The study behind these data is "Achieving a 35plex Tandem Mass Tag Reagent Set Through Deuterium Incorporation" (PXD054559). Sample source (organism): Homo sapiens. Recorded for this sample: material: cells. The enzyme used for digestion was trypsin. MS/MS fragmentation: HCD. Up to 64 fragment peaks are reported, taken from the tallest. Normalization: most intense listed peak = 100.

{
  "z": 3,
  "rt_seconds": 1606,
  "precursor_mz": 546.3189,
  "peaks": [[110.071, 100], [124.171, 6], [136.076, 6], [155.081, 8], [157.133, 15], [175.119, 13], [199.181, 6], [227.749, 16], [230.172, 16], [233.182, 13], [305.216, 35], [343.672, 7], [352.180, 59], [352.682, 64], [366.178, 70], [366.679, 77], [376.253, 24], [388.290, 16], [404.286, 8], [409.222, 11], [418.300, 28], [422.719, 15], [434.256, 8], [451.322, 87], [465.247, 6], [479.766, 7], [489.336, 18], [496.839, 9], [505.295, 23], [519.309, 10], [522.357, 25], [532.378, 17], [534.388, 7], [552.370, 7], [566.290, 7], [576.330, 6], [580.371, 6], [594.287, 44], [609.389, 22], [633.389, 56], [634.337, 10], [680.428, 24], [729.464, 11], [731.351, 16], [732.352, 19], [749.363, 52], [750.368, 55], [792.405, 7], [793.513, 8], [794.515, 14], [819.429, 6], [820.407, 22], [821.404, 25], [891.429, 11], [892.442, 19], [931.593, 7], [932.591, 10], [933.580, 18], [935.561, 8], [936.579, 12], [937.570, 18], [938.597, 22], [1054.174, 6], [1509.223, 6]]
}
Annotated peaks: y1 +K(tmtpro) at 451.322, y2 +A at 522.357, y3 +S at 609.389, y4 +A at 680.428, y5 +L at 793.513, b1 +(tmtpro)-C(cam) at 465.247, b2 +E at 594.287, b3 +H at 731.351, b3++ at 366.178, b4++ +L at 422.719, a2 at 566.290, H immonium at 110.071, cleaved tag at 305.216
Match: (tmtpro)-C(cam)EHLLASAK(tmtpro) (confidence 99%)
Calculated monoisotopic mass: 1635.9264 Da
Precursor error: +5.2 ppm
Intensity explained: 33%
Bonds covered: 8 of 8
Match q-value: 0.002
Neutral mass: 1635.935 Da
Stretches of unproven order: none